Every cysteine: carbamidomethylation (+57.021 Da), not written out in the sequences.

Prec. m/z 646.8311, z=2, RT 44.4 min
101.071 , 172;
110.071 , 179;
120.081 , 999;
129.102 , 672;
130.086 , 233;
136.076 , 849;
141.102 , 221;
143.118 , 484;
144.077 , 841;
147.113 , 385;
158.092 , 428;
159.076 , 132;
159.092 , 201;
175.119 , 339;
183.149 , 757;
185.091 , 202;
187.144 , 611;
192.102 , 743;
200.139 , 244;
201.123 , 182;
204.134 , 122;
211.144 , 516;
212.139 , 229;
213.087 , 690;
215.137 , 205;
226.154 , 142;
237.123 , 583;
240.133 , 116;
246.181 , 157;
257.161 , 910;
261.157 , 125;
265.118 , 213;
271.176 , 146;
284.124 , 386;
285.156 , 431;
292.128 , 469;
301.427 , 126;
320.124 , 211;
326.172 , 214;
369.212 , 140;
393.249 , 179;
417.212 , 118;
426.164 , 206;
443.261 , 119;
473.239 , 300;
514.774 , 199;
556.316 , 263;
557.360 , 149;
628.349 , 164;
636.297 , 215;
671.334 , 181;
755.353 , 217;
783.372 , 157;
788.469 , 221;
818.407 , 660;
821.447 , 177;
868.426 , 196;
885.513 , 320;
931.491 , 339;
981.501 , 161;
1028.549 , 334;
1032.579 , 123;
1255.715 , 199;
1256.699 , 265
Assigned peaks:
  120.081 immonium F
  129.102 y1-H2O
  130.086 y1-NH3
  136.076 immonium Y
  147.113 y1
  237.123 a2
  246.181 y2
  265.118 b2
  393.249 y3
  426.164 int(FDY)
  473.239 int(PLFD)
  514.774 y8^2
  556.316 y4
  671.334 y5
  783.372 int(PLFDYF)
  818.407 y6
  931.491 y7
  1028.549 y8
Peptide: YTPLFDYFVK (prob. 0.99)
Mods: none; Calculated mass: 1291.6489 Da; Mass error: -0.9 ppm; Bond coverage: 8 of 9; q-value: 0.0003; Protein match: Isoleucine--tRNA ligase, cytoplasmic (IARS1, A0A5F5PJ23); Protein positions: 482-491; Taxon: Equus caballus; Precursor neutral mass: 1291.648 Da; Residues whose order the peaks leave open: Y1-T2

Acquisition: The sample derives from Equus caballus. Recorded for this sample: material: embryo (conceptus). Enzyme: trypsin. Instrument and fragmentation method: Q Exactive HF, HCD.